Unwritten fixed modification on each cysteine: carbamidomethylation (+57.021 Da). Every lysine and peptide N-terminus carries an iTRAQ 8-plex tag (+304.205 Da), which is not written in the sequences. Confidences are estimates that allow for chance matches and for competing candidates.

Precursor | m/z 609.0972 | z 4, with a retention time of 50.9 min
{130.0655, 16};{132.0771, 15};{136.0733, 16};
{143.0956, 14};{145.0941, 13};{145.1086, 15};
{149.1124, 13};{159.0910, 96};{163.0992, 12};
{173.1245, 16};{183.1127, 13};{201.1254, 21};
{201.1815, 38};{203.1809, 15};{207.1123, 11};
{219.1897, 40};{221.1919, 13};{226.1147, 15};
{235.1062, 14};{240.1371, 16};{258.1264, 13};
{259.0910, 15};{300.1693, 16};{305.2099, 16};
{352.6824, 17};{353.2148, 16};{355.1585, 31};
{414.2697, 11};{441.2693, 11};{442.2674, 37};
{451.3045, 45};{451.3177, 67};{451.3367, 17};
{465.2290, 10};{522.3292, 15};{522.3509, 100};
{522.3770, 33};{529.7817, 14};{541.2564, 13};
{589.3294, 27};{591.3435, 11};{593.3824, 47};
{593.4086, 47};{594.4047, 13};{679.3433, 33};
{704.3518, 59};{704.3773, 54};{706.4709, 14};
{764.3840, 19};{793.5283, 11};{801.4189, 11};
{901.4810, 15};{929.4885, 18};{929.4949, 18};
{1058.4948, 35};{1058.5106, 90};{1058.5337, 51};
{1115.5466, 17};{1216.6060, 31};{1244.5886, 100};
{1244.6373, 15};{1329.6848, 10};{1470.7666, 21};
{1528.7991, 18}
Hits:
1. HFDPQEWILGLSLAAK (99%)
Modifications: only the fixed ones
Formula: C100[13C]14H177N27[15N]2O29
Calculated monoisotopic mass: 2432.3677 Da
Intensity explained: 50%
Bonds covered: 14 of 15
Protein: Glycoside hydrolase family 5 domain-containing protein (Ahy_A02g005385, A0A445E6U9)
Position in protein: 174-189
Species: Arachis hypogaea
Precursor neutral mass: 2432.360 Da
Order not shown by the fragments: L11-S12
Peaks accounted for: 451.3177 = y1 +K; 522.3509 = y2 +A; 593.3824 = y3 +A; 706.4709 = y4 +L; 442.2674 = b1 +H; 589.3294 = b2 +F; 704.3773 = b3 +D; 352.6824 = b3++; 801.4189 = b4 +P; 929.4885 = b5 +Q; 1058.5106 = b6 +E; 1244.5886 = b7 +W; 679.3433 = b8++ +I; 1470.7666 = b9 +L; 764.3840 = b10++ +G; 414.2697 = a1; 901.4810 = a5; 226.1147 = PQ internal; 300.1693 = WI internal; 355.1585 = PQE internal; 159.0910 = immonium W; 305.2099 = intact tag

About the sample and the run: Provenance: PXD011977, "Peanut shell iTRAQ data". The sample material stems from Arachis hypogaea. Proteins were subjected to digestion with trypsin. Spectra from TripleTOF 5600.